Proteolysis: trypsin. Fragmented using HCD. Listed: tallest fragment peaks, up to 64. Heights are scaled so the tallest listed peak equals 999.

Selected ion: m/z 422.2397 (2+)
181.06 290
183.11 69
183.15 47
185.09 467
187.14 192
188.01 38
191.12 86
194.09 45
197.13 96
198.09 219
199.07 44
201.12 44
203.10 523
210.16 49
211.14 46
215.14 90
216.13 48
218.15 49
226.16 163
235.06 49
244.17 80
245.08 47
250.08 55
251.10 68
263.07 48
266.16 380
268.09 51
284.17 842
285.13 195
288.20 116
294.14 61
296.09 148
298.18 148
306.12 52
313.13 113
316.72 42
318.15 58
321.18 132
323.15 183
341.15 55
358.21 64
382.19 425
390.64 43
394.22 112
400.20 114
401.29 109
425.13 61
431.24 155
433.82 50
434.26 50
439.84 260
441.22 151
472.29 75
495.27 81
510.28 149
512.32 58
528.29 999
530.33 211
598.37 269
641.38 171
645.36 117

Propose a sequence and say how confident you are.
- TTIPFHK | 95%

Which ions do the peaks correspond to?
{"185.09": "b2-H2O", "203.10": "b2", "266.16": "y2-H2O", "284.17": "y2", "298.18": "b3-H2O", "382.19": "int(PFH)", "431.24": "y3", "495.27": "int(IPFH)", "510.28": "y4-H2O", "528.29": "y4", "641.38": "y5"}

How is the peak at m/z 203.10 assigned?
Ion: b2. m/z: 203.10. Corresponds to the first 2 residues (TT), charge 1+.